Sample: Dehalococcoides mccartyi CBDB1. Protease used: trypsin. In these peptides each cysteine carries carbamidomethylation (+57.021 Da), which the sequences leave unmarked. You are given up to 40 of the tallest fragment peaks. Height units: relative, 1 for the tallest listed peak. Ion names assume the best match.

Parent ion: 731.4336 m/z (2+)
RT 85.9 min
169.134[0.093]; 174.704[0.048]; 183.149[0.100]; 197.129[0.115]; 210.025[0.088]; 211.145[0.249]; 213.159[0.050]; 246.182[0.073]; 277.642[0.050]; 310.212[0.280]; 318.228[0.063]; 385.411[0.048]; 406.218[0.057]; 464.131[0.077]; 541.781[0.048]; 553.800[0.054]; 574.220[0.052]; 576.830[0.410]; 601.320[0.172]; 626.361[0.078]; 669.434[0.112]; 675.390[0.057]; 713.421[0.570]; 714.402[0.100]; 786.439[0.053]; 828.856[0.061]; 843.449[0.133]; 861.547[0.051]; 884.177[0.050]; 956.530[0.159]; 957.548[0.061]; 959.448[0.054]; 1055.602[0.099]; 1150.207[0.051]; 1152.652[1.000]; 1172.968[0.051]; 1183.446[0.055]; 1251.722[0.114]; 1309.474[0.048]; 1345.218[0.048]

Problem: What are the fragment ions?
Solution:
246.182,y2 +VK
601.320,y5 +PEE
714.402,y6 +I
843.449,y7 +E
956.530,y8 +L
1055.602,y9 +V
1152.652,y10 +P
576.830,y10^2
1251.722,y11 +V
626.361,y11^2
211.145,b2 +LP
310.212,b3 +V
861.547,b8
183.149,a2
169.134,int. PV-28
197.129,int. PV
213.159,int. VL

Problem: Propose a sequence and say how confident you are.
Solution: LPVPVLEIPEEVK, probability 0.99

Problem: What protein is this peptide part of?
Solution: Polyribonucleotide nucleotidyltransferase (pnp, Q3ZXV6), residues 231 to 243.

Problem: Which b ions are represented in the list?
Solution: b2, b3 and b8.